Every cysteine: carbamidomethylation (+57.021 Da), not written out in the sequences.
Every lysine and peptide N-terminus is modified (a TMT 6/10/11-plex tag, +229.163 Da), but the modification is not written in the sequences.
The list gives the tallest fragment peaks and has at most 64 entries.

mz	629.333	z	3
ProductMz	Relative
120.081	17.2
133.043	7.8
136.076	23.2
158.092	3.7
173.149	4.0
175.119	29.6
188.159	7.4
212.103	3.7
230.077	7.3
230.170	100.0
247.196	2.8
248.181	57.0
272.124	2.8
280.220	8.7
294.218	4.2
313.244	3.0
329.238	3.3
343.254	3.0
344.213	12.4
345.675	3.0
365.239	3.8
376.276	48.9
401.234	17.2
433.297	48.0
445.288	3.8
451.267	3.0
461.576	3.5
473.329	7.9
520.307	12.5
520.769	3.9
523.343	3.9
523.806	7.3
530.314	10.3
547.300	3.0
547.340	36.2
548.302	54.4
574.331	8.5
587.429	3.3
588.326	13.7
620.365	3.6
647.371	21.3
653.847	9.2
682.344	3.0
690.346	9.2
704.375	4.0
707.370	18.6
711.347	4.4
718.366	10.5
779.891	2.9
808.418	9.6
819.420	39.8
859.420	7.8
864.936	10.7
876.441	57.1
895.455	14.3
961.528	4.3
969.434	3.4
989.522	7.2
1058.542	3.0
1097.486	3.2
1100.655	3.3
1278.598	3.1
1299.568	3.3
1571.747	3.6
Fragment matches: 136.076 is imm Y, 158.092 is y1-NH3, 175.119 is y1, 230.170 is intact tag, 294.218 is b1^2, 451.267 is y3, 523.806 is b4^2, 587.429 is b1, 588.326 is b5^2, 653.847 is b6^2, 711.347 is y5, 718.366 is b7^2, 969.434 is y7, 1097.486 is y8, 1299.568 is y9
ID: KW(ox)QEEMELYR
Chance of being right: 0.40
Measured neutral mass: 1884.977 Da

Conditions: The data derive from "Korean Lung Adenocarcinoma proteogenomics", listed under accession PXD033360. Source organism: Homo sapiens. The sample: material: lung tissue; clinical group: never-smoker lung adenocarcinoma without EGFR or ALK alteration; extract: tryptic peptides, high-pH reversed-phase fraction, global proteome; fraction: 20. Proteins were proteolysed with trypsin. Acquired on Q Exactive with HCD.